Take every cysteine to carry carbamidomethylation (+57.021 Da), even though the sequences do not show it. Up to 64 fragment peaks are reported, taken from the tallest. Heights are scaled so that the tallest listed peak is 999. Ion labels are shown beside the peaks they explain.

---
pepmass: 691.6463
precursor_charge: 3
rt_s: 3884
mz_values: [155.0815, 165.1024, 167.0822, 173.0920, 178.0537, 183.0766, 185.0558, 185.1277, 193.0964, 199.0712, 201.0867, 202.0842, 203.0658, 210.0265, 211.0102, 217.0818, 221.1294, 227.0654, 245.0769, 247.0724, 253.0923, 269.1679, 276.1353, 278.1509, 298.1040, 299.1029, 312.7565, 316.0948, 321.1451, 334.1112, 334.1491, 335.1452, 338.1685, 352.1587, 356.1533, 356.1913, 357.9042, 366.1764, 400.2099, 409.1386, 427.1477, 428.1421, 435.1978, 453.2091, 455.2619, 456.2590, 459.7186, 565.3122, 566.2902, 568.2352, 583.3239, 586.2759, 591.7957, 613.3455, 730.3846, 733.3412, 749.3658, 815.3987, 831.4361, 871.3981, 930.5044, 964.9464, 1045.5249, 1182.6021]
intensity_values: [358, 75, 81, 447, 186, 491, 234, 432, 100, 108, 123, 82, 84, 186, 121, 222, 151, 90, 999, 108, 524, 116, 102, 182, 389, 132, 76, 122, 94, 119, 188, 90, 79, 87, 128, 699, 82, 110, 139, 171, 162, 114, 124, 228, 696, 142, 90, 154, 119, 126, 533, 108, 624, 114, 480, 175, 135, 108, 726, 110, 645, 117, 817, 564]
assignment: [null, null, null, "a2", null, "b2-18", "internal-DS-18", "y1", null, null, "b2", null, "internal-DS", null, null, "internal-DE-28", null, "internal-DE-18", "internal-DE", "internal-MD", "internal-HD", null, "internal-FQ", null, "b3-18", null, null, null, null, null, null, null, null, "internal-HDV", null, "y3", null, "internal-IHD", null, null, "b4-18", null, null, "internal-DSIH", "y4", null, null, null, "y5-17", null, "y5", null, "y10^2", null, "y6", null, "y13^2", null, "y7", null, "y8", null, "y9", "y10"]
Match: EADEMDSIHDVTFQVGNR(+10)
Certainty: 0.99
PTMs: a heavy SILAC label on R18
Molecular formula: C79[13C]6H131N21[15N]4O33S
Calculated mass: 2071.9145 Da
Share of listed intensity explained: 70%
Backbone bonds with an ion: 11 of 17
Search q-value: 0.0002
Observed mass: 2071.917 Da
Residues the ladder does not order: E1-A2, D3-M5, D6-I8, G16-N17

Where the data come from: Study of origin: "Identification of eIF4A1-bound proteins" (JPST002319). Sample origin: Homo sapiens. Conditions of this sample: strain: HEK293; material: cells; extract: streptavidin pulldown; silac mix: light naive cells vs heavy SBP-tagged eIF4A1-expressing cells. The digest was prepared with trypsin. The data come from Q Exactive.